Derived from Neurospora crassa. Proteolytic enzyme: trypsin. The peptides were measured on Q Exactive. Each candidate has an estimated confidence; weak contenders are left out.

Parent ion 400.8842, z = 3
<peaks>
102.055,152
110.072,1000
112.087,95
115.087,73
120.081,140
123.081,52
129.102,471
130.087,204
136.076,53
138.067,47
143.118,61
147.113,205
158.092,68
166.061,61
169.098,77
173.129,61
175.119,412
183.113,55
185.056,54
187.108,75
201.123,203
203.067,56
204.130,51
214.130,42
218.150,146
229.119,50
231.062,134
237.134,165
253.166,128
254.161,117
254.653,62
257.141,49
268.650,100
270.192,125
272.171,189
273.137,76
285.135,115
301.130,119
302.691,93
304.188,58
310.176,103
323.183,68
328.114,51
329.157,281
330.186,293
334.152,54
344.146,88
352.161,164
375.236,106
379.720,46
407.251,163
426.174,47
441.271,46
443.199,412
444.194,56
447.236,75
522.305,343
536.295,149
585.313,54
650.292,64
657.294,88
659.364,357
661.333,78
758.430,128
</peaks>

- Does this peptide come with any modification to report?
  No, none.

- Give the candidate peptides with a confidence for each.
  VDDLVHFSLR (very high, 99%)

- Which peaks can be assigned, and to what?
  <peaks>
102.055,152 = ?
110.072,1000 = imm H
112.087,95 = imm R-NH3
115.087,73 = ?
120.081,140 = imm F
123.081,52 = ?
129.102,471 = ?
130.087,204 = ?
136.076,53 = ?
138.067,47 = ?
143.118,61 = ?
147.113,205 = ?
158.092,68 = y1-NH3
166.061,61 = ?
169.098,77 = ?
173.129,61 = ?
175.119,412 = y1
183.113,55 = ?
185.056,54 = ?
187.108,75 = a2
201.123,203 = ?
203.067,56 = ?
204.130,51 = ?
214.130,42 = ?
218.150,146 = ?
229.119,50 = ?
231.062,134 = ?
237.134,165 = ?
253.166,128 = ?
254.161,117 = ?
254.653,62 = ?
257.141,49 = ?
268.650,100 = ?
270.192,125 = y2-H2O
272.171,189 = ?
273.137,76 = ?
285.135,115 = ?
301.130,119 = ?
302.691,93 = ?
304.188,58 = ?
310.176,103 = ?
323.183,68 = ?
328.114,51 = ?
329.157,281 = ?
330.186,293 = y5++
334.152,54 = ?
344.146,88 = internal DDL
352.161,164 = ?
375.236,106 = y3
379.720,46 = y6++
407.251,163 = ?
426.174,47 = ?
441.271,46 = ?
443.199,412 = ?
444.194,56 = ?
447.236,75 = ?
522.305,343 = y4
536.295,149 = ?
585.313,54 = ?
650.292,64 = ?
657.294,88 = ?
659.364,357 = y5
661.333,78 = b6-H2O
758.430,128 = y6
</peaks>